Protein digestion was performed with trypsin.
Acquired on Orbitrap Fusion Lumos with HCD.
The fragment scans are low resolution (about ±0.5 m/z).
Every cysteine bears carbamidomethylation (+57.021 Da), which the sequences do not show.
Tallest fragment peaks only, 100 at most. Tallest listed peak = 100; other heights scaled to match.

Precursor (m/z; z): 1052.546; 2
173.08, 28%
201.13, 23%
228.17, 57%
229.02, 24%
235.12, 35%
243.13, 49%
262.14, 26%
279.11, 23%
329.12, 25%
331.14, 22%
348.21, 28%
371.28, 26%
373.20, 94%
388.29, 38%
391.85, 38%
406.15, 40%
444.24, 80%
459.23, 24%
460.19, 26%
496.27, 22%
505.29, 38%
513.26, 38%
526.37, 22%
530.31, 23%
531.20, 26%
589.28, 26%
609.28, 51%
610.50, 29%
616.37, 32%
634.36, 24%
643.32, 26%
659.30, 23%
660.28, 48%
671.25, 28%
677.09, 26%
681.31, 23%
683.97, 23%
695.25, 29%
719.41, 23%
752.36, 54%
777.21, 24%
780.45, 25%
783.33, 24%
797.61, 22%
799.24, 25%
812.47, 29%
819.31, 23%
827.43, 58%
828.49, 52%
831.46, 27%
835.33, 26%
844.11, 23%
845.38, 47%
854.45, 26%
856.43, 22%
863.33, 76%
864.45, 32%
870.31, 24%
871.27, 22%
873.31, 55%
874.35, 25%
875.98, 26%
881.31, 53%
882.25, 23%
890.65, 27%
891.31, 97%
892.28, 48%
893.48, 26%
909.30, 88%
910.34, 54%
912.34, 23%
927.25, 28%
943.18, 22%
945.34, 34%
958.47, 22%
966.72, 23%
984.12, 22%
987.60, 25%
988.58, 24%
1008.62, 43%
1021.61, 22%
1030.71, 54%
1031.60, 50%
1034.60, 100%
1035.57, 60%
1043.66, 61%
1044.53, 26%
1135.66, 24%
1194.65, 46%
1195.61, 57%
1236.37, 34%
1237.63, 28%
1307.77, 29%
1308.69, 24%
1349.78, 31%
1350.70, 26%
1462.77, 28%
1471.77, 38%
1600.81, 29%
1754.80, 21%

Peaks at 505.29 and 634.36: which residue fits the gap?
Gap of 129.07 observed, consistent with residue mass 129.04 for glutamate (E).

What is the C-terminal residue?
K (lysine).

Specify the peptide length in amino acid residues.
A total of 17 residues.

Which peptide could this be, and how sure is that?
- ELYVEYIYSLHHIAPEK [99%]

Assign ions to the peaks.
{"243.13": "b2", "373.20": "y3", "406.15": "b3", "444.24": "y4", "505.29": "b4", "616.37": "b5-H2O", "634.36": "b5", "831.46": "y7", "1031.60": "y9", "1043.66": "prec-H2O(2+)", "1194.65": "y10", "1307.77": "y11", "1308.69": "y11 iso1"}